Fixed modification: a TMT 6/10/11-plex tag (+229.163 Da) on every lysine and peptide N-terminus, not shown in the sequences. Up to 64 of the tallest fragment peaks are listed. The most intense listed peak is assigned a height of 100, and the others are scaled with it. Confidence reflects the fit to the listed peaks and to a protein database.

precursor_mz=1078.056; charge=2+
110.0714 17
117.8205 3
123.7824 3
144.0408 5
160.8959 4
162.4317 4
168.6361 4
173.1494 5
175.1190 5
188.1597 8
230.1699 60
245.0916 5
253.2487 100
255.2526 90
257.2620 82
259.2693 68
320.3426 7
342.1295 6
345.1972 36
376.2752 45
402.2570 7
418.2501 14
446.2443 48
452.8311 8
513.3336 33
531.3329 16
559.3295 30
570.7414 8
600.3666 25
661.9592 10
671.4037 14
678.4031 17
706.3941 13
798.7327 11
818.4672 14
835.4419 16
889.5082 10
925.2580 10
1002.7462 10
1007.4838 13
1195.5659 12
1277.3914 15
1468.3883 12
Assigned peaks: 110.07 -> imm H, 230.17 -> tag ion, 345.20 -> b1, 376.28 -> y1, 418.25 -> a2, 446.24 -> b2, 513.33 -> y2, 531.33 -> a3, 559.33 -> b3, 600.37 -> y3, 671.40 -> y4, 678.40 -> a4, 706.39 -> b4, 818.47 -> y5, 835.44 -> b5, 889.51 -> y6, 1195.57 -> b9
Plausible peptides: {"N(+0.98)TIFESGTDAAFASHK": "99%"}
Modifications: deamidation on N1 | Formula: C90[13C]8H149N21[15N]2O31 | Monoisotopic mass: 2154.0999 Da | Share of listed intensity explained: 46% | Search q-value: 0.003 | Measured neutral mass: 2154.097 Da

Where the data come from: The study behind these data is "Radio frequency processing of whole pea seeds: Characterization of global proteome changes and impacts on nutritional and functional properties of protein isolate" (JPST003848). Sample origin: Lathyrus oleraceus subsp. oleraceus. Recorded for this sample: material: seed protein isolate. Cleaved with trypsin. The instrument in this experiment was Q Exactive.